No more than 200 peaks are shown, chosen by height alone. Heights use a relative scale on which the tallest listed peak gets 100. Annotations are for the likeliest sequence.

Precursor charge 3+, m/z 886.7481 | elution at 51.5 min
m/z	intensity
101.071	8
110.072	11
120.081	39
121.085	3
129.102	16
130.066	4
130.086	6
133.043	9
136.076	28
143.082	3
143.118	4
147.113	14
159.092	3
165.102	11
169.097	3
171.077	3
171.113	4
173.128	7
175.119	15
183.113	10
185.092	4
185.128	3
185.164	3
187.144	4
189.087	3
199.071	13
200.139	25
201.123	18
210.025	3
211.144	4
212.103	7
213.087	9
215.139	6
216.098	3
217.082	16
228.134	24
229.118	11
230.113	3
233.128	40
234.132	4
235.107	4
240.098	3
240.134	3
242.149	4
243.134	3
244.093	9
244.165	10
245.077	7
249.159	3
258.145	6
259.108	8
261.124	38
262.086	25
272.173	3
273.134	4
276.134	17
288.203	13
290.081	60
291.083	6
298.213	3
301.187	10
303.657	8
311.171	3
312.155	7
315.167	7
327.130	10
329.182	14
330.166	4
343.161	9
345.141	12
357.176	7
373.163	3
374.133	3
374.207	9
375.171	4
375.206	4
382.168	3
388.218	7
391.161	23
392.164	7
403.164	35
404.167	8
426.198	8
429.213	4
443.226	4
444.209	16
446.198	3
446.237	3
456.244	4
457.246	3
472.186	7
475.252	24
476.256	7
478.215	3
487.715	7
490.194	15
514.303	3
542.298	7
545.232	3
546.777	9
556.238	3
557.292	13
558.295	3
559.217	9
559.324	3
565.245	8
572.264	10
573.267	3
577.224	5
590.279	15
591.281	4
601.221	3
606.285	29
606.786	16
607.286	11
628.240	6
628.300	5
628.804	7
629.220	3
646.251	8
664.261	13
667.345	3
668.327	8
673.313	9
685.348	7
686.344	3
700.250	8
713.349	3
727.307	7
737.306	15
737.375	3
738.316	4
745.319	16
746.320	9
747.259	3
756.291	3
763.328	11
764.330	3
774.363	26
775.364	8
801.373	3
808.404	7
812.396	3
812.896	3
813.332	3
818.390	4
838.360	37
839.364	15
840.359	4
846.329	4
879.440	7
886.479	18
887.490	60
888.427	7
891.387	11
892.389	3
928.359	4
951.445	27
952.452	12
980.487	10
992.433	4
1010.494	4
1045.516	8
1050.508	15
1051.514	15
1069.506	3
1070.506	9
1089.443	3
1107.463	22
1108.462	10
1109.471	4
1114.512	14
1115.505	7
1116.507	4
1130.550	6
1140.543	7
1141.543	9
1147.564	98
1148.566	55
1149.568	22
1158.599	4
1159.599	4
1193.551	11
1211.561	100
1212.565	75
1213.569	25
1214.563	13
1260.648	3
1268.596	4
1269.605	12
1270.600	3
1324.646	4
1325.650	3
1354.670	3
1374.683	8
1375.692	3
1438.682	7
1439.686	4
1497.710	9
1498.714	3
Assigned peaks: {"147.113": "y1", "244.165": "y2", "301.187": "y3", "388.218": "y4", "475.252": "y5", "590.279": "y6", "737.306": "y7", "838.360": "y8", "951.445": "y9", "1114.512": "y10", "1211.561": "y11", "606.285": "y11 2+", "1324.646": "y12", "1438.682": "y13", "290.081": "b2", "403.164": "b3", "490.194": "b4", "577.224": "b5", "664.261": "b6", "763.328": "b7", "891.387": "b8", "992.433": "b9", "1107.463": "b10", "129.102": "y1-H2O", "130.086": "y1-NH3", "572.264": "y6-H2O", "673.313": "y7-CH4SO", "774.363": "y8-CH4SO", "1050.508": "y10-CH4SO", "1147.564": "y11-CH4SO", "1193.551": "y11-H2O", "1260.648": "y12-CH4SO", "1374.683": "y13-CH4SO", "472.186": "b4-H2O", "559.217": "b5-H2O", "646.251": "b6-H2O", "745.319": "b7-H2O", "1089.443": "b10-H2O", "133.043": "a1", "262.086": "a2", "375.171": "a3", "173.128": "internal LS-CO", "183.113": "internal LS-H2O", "187.144": "internal LT-CO", "189.087": "internal TD-CO", "199.071": "internal TD-H2O", "200.139": "internal VQ-CO", "201.123": "internal LS", "211.144": "internal LP", "212.103": "internal QT-H2O", "215.139": "internal LT", "217.082": "internal TD", "228.134": "internal VQ", "229.118": "internal DI", "230.113": "internal QT", "233.128": "internal PY-CO", "243.134": "internal EL", "261.124": "internal PY", "311.171": "internal VQT-H2O", "312.155": "internal ELS-H2O", "315.167": "internal SVQ", "327.130": "internal QTD-H2O", "329.182": "internal VQT", "330.166": "internal ELS", "343.161": "internal DIN", "345.141": "internal QTD", "374.207": "internal LPY", "444.209": "internal VQTD", "456.244": "internal DINL", "101.071": "imm(Q)", "136.076": "imm(Y)", "234.132": "internal PY-CO isotope", "291.083": "b2 isotope", "404.167": "b3 isotope", "476.256": "y5 isotope", "573.267": "y6-H2O isotope", "591.281": "y6 isotope", "606.786": "y11 2+ isotope", "607.286": "y11 2+ 2nd isotope", "746.320": "b7-H2O isotope", "764.330": "b7 isotope", "775.364": "y8-CH4SO isotope", "839.364": "y8 isotope", "892.389": "b8 isotope", "952.452": "y9 isotope", "1051.514": "y10-CH4SO isotope", "1108.462": "b10 isotope", "1109.471": "b10 2nd isotope", "1148.566": "y11-CH4SO isotope", "1149.568": "y11-CH4SO 2nd isotope", "1212.565": "y11 isotope", "1213.569": "y11 2nd isotope", "1214.563": "y11 3rd isotope", "1325.650": "y12 isotope", "1375.692": "y13-CH4SO isotope", "1439.686": "y13 isotope"}
Suggested sequence: C[Carbamidomethyl]ELSSSVQTDINLPYLTM[Oxidation]DSSGPK
ID confidence: 0.99
Close rivals: -
PTMs: carbamidomethylation on C1 and oxidation on M18
Molecular formula: C111H180N28O43S2
Monoisotopic mass: 2657.2200 Da
Error: +0.9 ppm
Order taken from the database: C1-E2
Another precursor seems to contribute: FQDLGAAYEVLSDSEK, 2+, precursor 886.42. Ions: b2 276.134, b3 391.161, y4 478.215, y5 565.245, y9 1069.506, y10 1140.543, y12 1268.596

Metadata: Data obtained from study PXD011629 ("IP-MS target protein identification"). Conditions of this sample: material: SDS-PAGE gel band of immunoprecipitate; treatment: immunoprecipitation with monoclonal antibody; extract: antibody pull-down, in-gel digest. Digested with trypsin. The method of fragmentation was HCD.